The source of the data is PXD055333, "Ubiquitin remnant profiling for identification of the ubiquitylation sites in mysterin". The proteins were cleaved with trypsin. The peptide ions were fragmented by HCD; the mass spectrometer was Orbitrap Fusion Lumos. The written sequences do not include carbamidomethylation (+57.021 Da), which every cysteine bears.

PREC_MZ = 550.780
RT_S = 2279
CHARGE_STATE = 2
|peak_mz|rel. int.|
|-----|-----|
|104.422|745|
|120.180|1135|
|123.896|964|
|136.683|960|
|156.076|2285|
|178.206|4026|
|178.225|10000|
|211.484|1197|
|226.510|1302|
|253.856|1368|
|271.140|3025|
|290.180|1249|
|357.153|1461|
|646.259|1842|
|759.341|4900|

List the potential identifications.
VK[GG]LGMTNSH
Confidence in the match: confident
Other candidates: none

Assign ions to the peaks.
759.34	y7
156.08	y1
646.26	y6
357.15	y3

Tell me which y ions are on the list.
y1, y3, y6 and y7.

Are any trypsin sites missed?
No.

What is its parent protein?
Proheparin-binding EGF-like growth factor (HBEGF, Q99075), residues 200 to 208.

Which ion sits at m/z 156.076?
m/z 156.076 = y1; the last residue (H), charge 1+.